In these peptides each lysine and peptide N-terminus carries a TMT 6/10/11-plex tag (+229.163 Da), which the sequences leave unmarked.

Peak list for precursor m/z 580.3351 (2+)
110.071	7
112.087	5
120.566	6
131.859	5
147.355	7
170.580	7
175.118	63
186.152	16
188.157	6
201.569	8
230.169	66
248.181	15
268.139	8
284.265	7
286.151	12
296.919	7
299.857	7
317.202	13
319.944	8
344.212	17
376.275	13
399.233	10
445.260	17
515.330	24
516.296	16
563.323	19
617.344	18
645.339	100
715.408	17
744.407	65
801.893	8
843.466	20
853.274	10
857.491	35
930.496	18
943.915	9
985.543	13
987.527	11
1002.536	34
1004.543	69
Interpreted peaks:
175.118	y1
515.330	y4
715.408	y6
843.466	y7
317.202	b1
445.260	b2
516.296	b3
645.339	b4
744.407	b5
857.491	b6
985.543	b7
286.151	y2-NH3
399.233	y3-NH3
617.344	a4
112.087	Imm-R-NH3
230.169	intact tag
Best match: SQAEVLQR
Certainty: very high
Precursor mass error: -0.3 ppm
Protein's organism: Canis lupus

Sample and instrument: The sample was taken from Canis lupus familiaris. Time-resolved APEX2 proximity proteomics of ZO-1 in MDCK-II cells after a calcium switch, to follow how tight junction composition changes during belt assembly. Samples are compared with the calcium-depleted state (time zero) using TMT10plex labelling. Sample details: strain: MDCK-II. Peptides were generated by digestion with trypsin. The spectra were recorded on Orbitrap Fusion Lumos.